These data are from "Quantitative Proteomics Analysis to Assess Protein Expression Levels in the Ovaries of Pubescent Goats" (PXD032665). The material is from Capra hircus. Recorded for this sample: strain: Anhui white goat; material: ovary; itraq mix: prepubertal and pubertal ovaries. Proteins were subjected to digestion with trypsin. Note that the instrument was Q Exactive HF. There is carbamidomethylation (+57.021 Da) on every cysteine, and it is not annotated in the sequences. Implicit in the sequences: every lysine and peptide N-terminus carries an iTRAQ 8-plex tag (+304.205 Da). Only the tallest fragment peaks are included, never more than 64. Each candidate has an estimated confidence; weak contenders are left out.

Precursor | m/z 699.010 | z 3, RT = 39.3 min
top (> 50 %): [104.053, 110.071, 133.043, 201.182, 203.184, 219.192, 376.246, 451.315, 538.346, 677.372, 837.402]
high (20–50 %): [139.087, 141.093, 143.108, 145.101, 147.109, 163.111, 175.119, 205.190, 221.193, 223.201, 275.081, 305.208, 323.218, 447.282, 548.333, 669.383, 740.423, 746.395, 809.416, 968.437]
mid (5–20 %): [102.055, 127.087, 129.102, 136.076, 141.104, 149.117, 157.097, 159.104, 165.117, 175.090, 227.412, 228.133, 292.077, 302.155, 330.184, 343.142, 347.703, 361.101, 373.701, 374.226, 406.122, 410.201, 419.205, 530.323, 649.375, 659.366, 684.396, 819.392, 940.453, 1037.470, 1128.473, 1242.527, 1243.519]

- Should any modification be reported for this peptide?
  No modifications to list.

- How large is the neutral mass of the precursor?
  The expression (m/z − 1.00728) × 3 evaluates to 2094.008 Da.

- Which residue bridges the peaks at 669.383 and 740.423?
  Subtraction gives 71.040, which matches the residue mass of alanine (A) (71.037).

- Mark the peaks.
  451.315,y1
538.346,y2
669.383,y3
740.423,y4
376.246,b1
447.282,b2
548.333,b3
677.372,b4
837.402,b5
968.437,b6
1128.473,b7
1242.527,b8
530.323,b3-H2O
659.366,b4-H2O
819.392,b5-H2O
649.375,a4
940.453,a6
102.055,immonium E
104.053,immonium M
133.043,immonium C(cam)
305.208,intact tag

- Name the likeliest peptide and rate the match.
  AATECMCNLAMSK
Match probability: 99%
Close rivals: n/a

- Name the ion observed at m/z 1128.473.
  The identity of the m/z 1128.473 peak is b7: the first 7 residues (AATECMC), charge 1+.